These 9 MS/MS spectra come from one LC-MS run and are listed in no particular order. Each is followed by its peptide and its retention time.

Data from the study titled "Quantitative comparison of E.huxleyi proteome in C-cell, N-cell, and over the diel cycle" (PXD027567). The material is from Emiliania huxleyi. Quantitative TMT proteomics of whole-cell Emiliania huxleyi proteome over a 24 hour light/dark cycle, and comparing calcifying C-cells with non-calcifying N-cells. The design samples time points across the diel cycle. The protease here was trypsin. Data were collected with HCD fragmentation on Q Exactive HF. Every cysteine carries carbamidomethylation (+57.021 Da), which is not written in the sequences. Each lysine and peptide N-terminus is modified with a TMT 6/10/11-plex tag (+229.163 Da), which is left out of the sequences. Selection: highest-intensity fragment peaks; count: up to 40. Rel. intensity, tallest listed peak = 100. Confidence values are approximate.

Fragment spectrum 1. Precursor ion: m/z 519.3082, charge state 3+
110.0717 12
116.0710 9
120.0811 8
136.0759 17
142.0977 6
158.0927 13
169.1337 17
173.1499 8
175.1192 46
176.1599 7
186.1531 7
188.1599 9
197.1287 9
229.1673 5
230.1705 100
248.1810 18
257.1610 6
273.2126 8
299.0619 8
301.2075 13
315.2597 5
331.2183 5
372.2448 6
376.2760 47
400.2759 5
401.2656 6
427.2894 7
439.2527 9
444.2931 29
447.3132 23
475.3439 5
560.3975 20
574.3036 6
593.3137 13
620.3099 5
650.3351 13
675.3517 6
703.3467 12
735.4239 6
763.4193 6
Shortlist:
  ASEGEPPVLAK	0.99
Explained peaks:
- 376.2760: y1 +K
- 447.3132: y2 +A
- 560.3975: y3 +L
- 427.2894: y6^2+ +PPV
- 301.2075: b1 +A
- 574.3036: b4 +SEG
- 703.3467: b5 +E
- 273.2126: a1
- 675.3517: a5
- 230.1705: intact tag
Eluted at 93.0 min

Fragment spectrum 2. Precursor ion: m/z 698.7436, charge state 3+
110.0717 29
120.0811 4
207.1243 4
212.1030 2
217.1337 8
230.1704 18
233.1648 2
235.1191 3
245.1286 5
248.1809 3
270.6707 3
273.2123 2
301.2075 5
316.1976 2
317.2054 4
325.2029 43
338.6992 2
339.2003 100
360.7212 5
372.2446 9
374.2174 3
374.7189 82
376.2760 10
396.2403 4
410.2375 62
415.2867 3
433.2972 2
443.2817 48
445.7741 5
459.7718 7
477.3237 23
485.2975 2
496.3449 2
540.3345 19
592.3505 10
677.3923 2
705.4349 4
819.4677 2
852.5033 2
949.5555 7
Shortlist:
  AAAPHAAVINPFIDTK	0.99
Explained peaks:
- 376.2760: y1 +K
- 477.3237: y2 +T
- 592.3505: y3 +D
- 705.4349: y4 +I
- 852.5033: y5 +F
- 949.5555: y6 +P
- 301.2075: b1 +A
- 372.2446: b2 +A
- 443.2817: b3 +A
- 540.3345: b4 +P
- 677.3923: b5 +H
- 339.2003: b5^2+
- 374.7189: b6^2+ +A
- 819.4677: b7 +A
- 410.2375: b7^2+
- 459.7718: b8^2+ +V
- 273.2123: a1
- 415.2867: a3
- 207.1243: int. PH-CO
- 212.1030: int. NP
- 217.1337: int. PF-CO
- 235.1191: int. PH
- 245.1286: int. PF
- 110.0717: imm H
- 120.0811: imm F
- 230.1704: intact tag
Eluted at 148.8 min

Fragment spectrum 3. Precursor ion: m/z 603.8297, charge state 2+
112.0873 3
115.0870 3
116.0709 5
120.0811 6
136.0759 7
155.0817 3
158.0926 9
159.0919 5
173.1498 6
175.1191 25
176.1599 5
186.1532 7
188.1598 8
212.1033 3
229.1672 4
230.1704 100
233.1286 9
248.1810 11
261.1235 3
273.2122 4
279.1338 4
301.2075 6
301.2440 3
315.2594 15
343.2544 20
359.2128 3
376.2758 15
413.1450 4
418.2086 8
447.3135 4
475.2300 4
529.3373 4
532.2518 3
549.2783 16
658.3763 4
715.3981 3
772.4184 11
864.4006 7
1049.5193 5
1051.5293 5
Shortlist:
  IWEGGPYR	0.99
Explained peaks:
- 175.1191: y1 +R
- 549.2783: y5
- 864.4006: y7 +WE
- 343.2544: b1 +I
- 529.3373: b2 +W
- 658.3763: b3 +E
- 715.3981: b4 +G
- 772.4184: b5 +G
- 158.0926: y1-NH3
- 418.2086: y3-NH3
- 475.2300: y4-NH3
- 532.2518: y5-NH3
- 315.2594: a1
- 212.1033: int. GGP
- 112.0873: imm R-NH3
- 136.0759: imm Y
- 159.0919: imm W
- 230.1704: intact tag
Eluted at 102.4 min

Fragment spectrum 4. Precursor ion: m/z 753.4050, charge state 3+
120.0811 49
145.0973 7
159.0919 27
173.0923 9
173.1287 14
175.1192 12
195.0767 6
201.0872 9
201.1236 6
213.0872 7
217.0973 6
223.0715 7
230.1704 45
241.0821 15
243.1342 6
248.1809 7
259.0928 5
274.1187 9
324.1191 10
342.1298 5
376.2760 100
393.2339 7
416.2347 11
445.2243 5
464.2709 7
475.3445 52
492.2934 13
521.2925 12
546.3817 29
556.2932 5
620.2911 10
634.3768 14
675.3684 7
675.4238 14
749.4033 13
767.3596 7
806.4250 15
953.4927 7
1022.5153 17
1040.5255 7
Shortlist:
  YAGLDGFSIEETAEAVK	0.99
Explained peaks:
- 376.2760: y1 +K
- 475.3445: y2 +V
- 546.3817: y3 +A
- 675.4238: y4 +E
- 393.2339: b1 +Y
- 464.2709: b2 +A
- 521.2925: b3 +G
- 634.3768: b4 +L
- 749.4033: b5 +D
- 806.4250: b6 +G
- 953.4927: b7 +F
- 1040.5255: b8 +S
- 1022.5153: b8-H2O
- 145.0973: int. TA-CO
- 173.0923: int. TA
- 173.1287: int. SI-CO
- 201.0872: int. AE
- 201.1236: int. SI
- 241.0821: int. EE-H2O
- 243.1342: int. IE
- 259.0928: int. EE
- 120.0811: imm F
- 230.1704: intact tag
Eluted at 200.8 min

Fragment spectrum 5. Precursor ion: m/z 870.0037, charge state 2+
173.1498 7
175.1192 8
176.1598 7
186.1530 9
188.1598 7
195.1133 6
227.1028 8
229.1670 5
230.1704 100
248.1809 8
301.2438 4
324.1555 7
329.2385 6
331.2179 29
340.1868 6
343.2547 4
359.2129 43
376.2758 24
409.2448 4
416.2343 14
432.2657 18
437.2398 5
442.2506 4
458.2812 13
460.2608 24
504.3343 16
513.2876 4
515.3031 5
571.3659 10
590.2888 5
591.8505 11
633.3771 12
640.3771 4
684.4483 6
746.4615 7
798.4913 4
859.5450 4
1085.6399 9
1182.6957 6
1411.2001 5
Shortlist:
  ETPPPELLEQK	0.99
Explained peaks:
- 376.2758: y1 +K
- 504.3343: y2 +Q
- 633.3771: y3 +E
- 746.4615: y4 +L
- 859.5450: y5 +L
- 1085.6399: y7 +PE
- 1182.6957: y8 +P
- 591.8505: y8^2+
- 640.3771: y9^2+ +P
- 359.2129: b1 +E
- 460.2608: b2 +T
- 442.2506: b2-H2O
- 331.2179: a1
- 432.2657: a2
- 195.1133: int. PP
- 227.1028: int. PE
- 324.1555: int. PPE
- 340.1868: int. PEL
- 437.2398: int. PPEL
- 230.1704: intact tag
Eluted at 127.4 min

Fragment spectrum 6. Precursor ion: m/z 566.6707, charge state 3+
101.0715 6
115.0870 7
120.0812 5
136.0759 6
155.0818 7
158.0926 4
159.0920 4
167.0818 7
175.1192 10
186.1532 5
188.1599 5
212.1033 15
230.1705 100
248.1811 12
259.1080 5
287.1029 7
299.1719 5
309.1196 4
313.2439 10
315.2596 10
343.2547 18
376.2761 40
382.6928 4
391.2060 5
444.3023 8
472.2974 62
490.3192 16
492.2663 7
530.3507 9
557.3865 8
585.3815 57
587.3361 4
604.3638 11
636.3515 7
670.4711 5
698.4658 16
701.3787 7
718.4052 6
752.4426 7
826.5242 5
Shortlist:
  IELLQGPNNNK	0.99
Explained peaks:
- 376.2761: y1 +K
- 490.3192: y2 +N
- 604.3638: y3 +N
- 718.4052: y4 +N
- 343.2547: b1 +I
- 472.2974: b2 +E
- 585.3815: b3 +L
- 698.4658: b4 +L
- 826.5242: b5 +Q
- 587.3361: y3-NH3
- 701.3787: y4-NH3
- 315.2596: a1
- 444.3023: a2
- 557.3865: a3
- 670.4711: a4
- 155.0818: int. GP
- 212.1033: int. PN
- 299.1719: int. LQG
- 101.0715: imm Q
- 230.1705: intact tag
Eluted at 135.6 min

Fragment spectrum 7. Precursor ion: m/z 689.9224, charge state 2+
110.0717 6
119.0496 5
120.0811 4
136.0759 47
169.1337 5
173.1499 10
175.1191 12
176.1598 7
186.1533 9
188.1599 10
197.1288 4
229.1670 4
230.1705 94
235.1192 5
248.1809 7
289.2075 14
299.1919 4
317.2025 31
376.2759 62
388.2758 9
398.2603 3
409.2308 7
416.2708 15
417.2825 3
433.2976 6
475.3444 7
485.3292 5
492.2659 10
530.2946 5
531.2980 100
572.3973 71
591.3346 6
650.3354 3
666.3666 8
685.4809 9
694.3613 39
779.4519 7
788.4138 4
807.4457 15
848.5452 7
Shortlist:
  SVDYLPVK	0.99
Explained peaks:
- 376.2759: y1 +K
- 475.3444: y2 +V
- 572.3973: y3 +P
- 685.4809: y4 +L
- 848.5452: y5 +Y
- 317.2025: b1 +S
- 416.2708: b2 +V
- 531.2980: b3 +D
- 694.3613: b4 +Y
- 807.4457: b5 +L
- 398.2603: b2-H2O
- 289.2075: a1
- 388.2758: a2
- 666.3666: a4
- 779.4519: a5
- 169.1337: int. PV-CO
- 197.1288: int. PV
- 136.0759: imm Y
- 230.1705: intact tag
Eluted at 132.9 min

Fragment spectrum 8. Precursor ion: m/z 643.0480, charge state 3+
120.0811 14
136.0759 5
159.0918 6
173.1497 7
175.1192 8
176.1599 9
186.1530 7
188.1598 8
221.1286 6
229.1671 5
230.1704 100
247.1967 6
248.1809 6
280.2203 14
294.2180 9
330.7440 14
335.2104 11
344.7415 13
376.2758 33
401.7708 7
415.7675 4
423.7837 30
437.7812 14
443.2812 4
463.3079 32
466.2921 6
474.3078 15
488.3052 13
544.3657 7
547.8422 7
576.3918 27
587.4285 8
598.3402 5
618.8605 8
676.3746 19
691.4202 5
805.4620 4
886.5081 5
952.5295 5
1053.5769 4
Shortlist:
  KTWTFNDLSK	0.99
Explained peaks:
- 376.2758: y1 +K
- 463.3079: y2 +S
- 576.3918: y3 +L
- 691.4202: y4 +D
- 805.4620: y5 +N
- 952.5295: y6 +F
- 1053.5769: y7 +T
- 587.4285: b1 +K
- 294.2180: b1^2+
- 344.7415: b2^2+ +T
- 437.7812: b3^2+ +W
- 488.3052: b4^2+ +T
- 618.8605: b6^2+ +FN
- 676.3746: b7^2+ +D
- 120.0811: imm F
- 159.0918: imm W
- 230.1704: intact tag
Eluted at 141.8 min

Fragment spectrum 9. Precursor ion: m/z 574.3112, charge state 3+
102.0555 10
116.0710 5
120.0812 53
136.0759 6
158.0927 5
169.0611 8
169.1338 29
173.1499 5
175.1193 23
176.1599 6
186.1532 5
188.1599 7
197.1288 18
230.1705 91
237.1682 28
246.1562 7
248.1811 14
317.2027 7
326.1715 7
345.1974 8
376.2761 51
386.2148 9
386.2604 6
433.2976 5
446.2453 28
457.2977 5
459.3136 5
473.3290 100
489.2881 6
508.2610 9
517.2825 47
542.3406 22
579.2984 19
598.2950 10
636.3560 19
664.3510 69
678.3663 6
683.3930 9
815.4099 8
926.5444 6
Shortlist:
  SEAFPVEGSDPK	0.99
Explained peaks:
- 376.2761: y1 +K
- 473.3290: y2 +P
- 237.1682: y2^2+
- 317.2027: b1 +S
- 446.2453: b2 +E
- 517.2825: b3 +A
- 664.3510: b4 +F
- 489.2881: a3
- 636.3560: a4
- 169.1338: int. PV-CO
- 197.1288: int. PV
- 326.1715: int. PVE
- 102.0555: imm E
- 120.0812: imm F
- 230.1705: intact tag
Eluted at 98.3 min